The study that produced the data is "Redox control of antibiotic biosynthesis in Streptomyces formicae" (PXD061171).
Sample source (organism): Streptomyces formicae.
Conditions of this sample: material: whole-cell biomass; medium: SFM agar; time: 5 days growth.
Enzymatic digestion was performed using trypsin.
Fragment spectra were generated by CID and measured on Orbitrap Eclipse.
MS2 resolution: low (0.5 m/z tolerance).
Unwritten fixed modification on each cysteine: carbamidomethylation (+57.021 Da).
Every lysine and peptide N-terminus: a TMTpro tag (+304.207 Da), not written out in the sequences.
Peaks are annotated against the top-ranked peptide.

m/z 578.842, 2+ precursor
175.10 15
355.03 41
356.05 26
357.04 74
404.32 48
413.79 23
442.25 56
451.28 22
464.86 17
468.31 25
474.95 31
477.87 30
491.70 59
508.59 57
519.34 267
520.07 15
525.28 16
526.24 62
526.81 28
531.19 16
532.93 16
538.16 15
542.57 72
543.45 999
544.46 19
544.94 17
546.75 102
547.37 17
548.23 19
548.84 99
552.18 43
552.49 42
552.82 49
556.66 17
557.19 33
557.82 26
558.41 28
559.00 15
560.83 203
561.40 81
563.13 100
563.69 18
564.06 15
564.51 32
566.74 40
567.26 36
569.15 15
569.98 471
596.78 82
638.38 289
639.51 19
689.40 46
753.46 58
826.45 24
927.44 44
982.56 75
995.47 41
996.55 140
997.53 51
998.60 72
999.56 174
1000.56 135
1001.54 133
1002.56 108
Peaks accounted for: 404.32 [b1] | 451.28 [y4-NH3] | 468.31 [y4] | 519.34 [b2] | 567.26 [y5] | 569.98 [parent-H2O++] | 638.38 [y6] | 639.51 [y6 13C] | 689.40 [b4] | 753.46 [y7] | 826.45 [b5] | 982.56 [b7]
ID: VDAVHGVR
Posterior probability: 99%
PTMs: only the fixed ones; Chemical formula: C44[13C]7H86N14[15N]2O14; Intensity explained: 27%; Cleavages seen: 6 of 7; Source protein: S-adenosylmethionine-dependent methyltransferase (KY5_2078c, A0A291Q6G1); Measured neutral mass: 1155.669 Da; Order not fixed by the main ion series: G6-V7